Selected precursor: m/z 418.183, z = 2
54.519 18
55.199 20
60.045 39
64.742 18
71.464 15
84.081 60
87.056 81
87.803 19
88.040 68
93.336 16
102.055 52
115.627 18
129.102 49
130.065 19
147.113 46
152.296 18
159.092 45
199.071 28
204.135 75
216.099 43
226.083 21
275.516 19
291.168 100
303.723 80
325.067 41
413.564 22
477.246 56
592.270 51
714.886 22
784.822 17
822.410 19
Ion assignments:
mz,ion
60.045,imm S
84.081,imm K-17
87.056,a1
88.040,imm D
102.055,imm E
129.102,y1-18
147.113,y1
159.092,imm W
204.135,y2
216.099,a2
226.083,b2-18
291.168,y3
477.246,y4
592.270,y5
Potential peptides:
* NEDWSGK (prob. 99%)
Calculated mass: 834.3508 Da
Intensity explained: 66%
Bonds covered: 5 of 6
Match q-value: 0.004
Protein match: D-lactate dehydrogenase (FTRO_0060350, A0A3F3HFV6)
Residues: 269-275
Species: Fructobacillus tropaeoli
Specificity: one end was not made by the enzyme

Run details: Organism: Fructobacillus tropaeoli. Sample conditions: strain: CRL 2034; material: cell-free extract; medium: MRSf; time: 24 h growth; extract: size-exclusion chromatography selenium peak fraction, trypsin digest. Proteins were digested with trypsin. Fragmentation by HCD; spectra measured on Q Exactive HF.